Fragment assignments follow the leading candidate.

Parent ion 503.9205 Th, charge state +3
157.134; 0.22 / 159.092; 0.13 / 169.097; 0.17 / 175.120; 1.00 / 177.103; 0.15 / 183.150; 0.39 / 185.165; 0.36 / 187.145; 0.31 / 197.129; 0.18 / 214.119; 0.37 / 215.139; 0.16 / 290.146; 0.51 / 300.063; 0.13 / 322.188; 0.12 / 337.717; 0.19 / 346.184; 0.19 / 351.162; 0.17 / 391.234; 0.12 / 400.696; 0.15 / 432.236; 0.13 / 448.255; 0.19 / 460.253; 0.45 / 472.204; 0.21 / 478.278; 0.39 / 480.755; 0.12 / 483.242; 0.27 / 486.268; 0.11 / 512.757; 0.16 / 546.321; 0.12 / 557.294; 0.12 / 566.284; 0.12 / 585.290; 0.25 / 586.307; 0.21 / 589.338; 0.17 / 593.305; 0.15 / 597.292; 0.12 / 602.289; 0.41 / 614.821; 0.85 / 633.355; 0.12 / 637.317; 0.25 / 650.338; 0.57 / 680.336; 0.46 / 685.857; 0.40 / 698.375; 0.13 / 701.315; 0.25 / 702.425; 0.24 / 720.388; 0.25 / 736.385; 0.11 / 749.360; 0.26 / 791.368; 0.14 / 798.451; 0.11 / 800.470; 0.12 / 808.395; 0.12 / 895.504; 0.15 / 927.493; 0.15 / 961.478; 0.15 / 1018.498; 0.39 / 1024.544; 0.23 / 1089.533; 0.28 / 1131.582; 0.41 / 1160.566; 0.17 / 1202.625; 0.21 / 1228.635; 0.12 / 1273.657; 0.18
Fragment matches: 175.120: y1, 346.184: y3, 483.242: y4, 701.315: y6, 351.162: y6++, 400.696: y7++, 512.757: y9++, 597.292: b5, 566.284: y5-CH4SO, 637.317: y6-CH4SO, 736.385: y7-CH4SO, 480.755: y9-CH4SO++, 290.146: b5-H2O++, 602.289: b11-H2O++
Top candidate: KELDE[Dehydrated]LVAM[Oxidation]HGNR
Conf.: weak
Runners-up: KE[Dehydrated]LDELVAM[Oxidation]HGNR - very weak; KELD[Dehydrated]ELVAM[Oxidation]HGNR - very weak
Same sequence; the site is what is uncertain.
Measured neutral mass: 1508.740 Da

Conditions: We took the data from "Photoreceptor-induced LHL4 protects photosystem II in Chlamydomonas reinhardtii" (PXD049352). Origin (species): Chlamydomonas reinhardtii. The study examines how the LHC-like protein LHL4, induced by UV-B and blue light photoreceptor signalling in Chlamydomonas reinhardtii, protects photosystem II under light stress. Crosslinking mass spectrometry was applied to LHL4-containing blue native gel bands from thylakoids to map its interaction with monomeric photosystem II core complexes. The protease here was trypsin. Note that the instrument was Orbitrap Exploris 480.